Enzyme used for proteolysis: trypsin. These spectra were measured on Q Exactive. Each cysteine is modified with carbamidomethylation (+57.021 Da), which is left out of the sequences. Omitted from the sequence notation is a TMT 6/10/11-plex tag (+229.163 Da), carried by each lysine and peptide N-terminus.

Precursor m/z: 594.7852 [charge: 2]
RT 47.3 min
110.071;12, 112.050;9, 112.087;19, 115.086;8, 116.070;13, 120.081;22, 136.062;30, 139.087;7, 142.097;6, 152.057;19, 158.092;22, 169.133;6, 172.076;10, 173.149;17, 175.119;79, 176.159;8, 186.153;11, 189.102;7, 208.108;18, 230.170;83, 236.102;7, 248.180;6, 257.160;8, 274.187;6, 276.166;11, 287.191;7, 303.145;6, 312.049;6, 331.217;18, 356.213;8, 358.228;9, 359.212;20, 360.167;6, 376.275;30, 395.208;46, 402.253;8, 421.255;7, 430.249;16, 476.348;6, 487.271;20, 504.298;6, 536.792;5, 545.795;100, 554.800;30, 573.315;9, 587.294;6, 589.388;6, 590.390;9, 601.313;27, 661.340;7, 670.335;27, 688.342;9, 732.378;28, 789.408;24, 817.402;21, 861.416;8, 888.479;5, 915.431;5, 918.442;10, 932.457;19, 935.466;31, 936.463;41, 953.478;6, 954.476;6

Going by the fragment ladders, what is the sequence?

The precursor at m/z 594.7852 with charge 2+ has a neutral mass of 1187.556 Da.

y-ion series, C-terminus onward, starting at 19.018 (water plus a proton):
y1 175.119: +156.101 = R
y2 274.187: +99.068 = V
y3 421.255: +147.068 = F
Beyond the last y ion, up to the whole peptide (MH+): 767.31 = an unresolved gap

With a proton (1.007) as the starting point, the b ladder from the N-terminus reads:
b1 359.212: +358.205 = E with the terminal +229.16
b2 430.249: +71.037 = A
b3 487.271: +57.022 = G
b4 601.313: +114.042 = N

The complement of y 421.255 lies 167.00 from b 601.313: S(+79.97)

Matched to EAGNS(ph)FVR, 1187.554 Da calc.

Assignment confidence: 99%
Matched peaks:
mz,ion
112.087,immonium R-NH3
120.081,immonium F
158.092,y(1)-NH3+
175.119,y(1)+
230.170,intact tag
257.160,y(2)-NH3+
274.187,y(2)+
331.217,a(1)+
359.212,b(1)+
402.253,a(2)+
421.255,y(3)+
430.249,b(2)+
487.271,b(3)+
545.795,parent-H3PO4++
573.315,a(4)+
601.313,b(4)+
661.340,y(6)-H3PO4+
670.335,b(5)-H3PO4+
732.378,y(7)-H3PO4+
817.402,b(6)-H3PO4+